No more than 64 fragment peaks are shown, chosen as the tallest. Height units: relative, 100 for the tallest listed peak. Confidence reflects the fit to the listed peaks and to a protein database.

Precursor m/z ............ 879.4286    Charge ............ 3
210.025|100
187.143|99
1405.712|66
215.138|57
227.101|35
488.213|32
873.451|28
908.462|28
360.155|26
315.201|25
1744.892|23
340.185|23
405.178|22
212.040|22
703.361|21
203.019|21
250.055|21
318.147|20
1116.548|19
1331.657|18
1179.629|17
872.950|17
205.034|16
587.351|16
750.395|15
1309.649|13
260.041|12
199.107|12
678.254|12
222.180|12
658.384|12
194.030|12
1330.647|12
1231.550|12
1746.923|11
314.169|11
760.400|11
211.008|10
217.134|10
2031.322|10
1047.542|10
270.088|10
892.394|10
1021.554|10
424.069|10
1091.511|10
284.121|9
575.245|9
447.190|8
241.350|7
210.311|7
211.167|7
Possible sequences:
1) TLCSPFDQPELPEGTLCFASGKPAK | 90%
Elemental formula: C117H182N28O37S2 | Calculated mass: 2635.2662 Da | Explained intensity: 60% | Bond coverage: 11 of 24 | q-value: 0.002 | Neutral mass: 2635.264 Da | Residues whose order the peaks leave open: T1-L2, P5-Q8, P9-L11, P12-E13, G14-T15, C17-F18, S20-K22, P23-K25
Interpreted peaks:
210.025|100 "none"
187.143|99 "a2"
1405.712|66 "y14"
215.138|57 "b2"
227.101|35 "int PE"
488.213|32 "int PFDQ"
873.451|28 "y17^2 isotope"
908.462|28 "y9"
360.155|26 "int PFD"
315.201|25 "y3"
1744.892|23 "y17"
340.185|23 "int PEL"
405.178|22 "b4"
212.040|22 "none"
703.361|21 "y14^2"
203.019|21 "none"
250.055|21 "none"
318.147|20 "b3"
1116.548|19 "y21^2"
1331.657|18 "none"
1179.629|17 "y12"
872.950|17 "y17^2"
205.034|16 "none"
587.351|16 "y6"
750.395|15 "none"
1309.649|13 "none"
260.041|12 "none"
199.107|12 "int PE-CO"
678.254|12 "none"
222.180|12 "none"
658.384|12 "y7"
194.030|12 "none"
1330.647|12 "none"
1231.550|12 "b11"
1746.923|11 "none"
314.169|11 "none"
760.400|11 "none"
211.008|10 "none"
217.134|10 "none"
2031.322|10 "none"
1047.542|10 "none"
270.088|10 "none"
892.394|10 "b8"
1021.554|10 "y10"
424.069|10 "none"
1091.511|10 "none"
284.121|9 "int PEG"
575.245|9 "none"
447.190|8 "none"
241.350|7 "none"
210.311|7 "none"
211.167|7 "none"

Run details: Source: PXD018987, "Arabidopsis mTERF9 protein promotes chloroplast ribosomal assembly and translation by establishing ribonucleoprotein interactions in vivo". The sample material stems from Arabidopsis thaliana. Proteolysis was carried out with trypsin. The mass spectrometer was Q Exactive.